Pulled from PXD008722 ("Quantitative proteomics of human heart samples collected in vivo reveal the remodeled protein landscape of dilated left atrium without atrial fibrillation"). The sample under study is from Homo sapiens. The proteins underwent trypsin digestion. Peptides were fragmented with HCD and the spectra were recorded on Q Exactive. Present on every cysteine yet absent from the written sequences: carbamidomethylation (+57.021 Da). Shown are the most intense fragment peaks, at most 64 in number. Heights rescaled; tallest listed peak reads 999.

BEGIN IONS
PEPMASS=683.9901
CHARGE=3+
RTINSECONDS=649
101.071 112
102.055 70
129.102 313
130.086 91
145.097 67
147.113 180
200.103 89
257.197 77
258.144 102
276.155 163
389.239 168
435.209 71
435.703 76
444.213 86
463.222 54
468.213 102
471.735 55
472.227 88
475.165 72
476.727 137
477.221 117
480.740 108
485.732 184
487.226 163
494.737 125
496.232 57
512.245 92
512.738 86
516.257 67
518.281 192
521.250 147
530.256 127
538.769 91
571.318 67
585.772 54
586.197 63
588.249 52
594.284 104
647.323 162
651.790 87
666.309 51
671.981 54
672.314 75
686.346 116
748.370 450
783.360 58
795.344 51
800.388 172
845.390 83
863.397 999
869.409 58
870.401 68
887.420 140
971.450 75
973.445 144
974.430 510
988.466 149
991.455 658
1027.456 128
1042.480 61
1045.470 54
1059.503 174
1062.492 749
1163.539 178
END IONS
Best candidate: KKQGEDNSTAQDTEELEK
Posterior probability: 0.99
Modified residues: none
Precursor mass error: -0.7 ppm
Share of listed intensity explained: 82%
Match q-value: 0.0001
Observed mass: 2048.948 Da
Matched peaks: 101.07 = Q immonium | 102.06 = E immonium | 129.10 = b_2 2+ | 130.09 = y_1-NH3 | 147.11 = y_1 | 200.10 = internal-AQ | 257.20 = b_2 | 258.14 = y_2-H2O | 276.16 = y_2 | 389.24 = y_3 | 435.21 = b_8-H2O 2+ | 435.70 = b_8-NH3 2+ | 444.21 = b_8 2+ | 475.17 = internal-DTEE | 485.73 = b_9-H2O 2+ | 487.23 = y_8-H2O 2+ | 494.74 = b_9 2+ | 496.23 = y_8 2+ | 518.28 = y_4 | 521.25 = b_10-H2O 2+ | 530.26 = b_10 2+ | 571.32 = b_5 | 585.77 = b_11-NH3 2+ | 594.28 = b_11 2+ | 647.32 = y_5 | 686.35 = b_6 | 748.37 = y_6 | 783.36 = b_7-NH3 | 800.39 = b_7 | 845.39 = y_7-H2O | 863.40 = y_7 | 869.41 = b_8-H2O | 887.42 = b_8 | 973.45 = y_8-H2O | 974.43 = y_8-NH3 | 988.47 = b_9 | 991.46 = y_8 | 1042.48 = b_10-NH3 | 1045.47 = y_9-NH3 | 1059.50 = b_10 | 1062.49 = y_9 | 1163.54 = y_10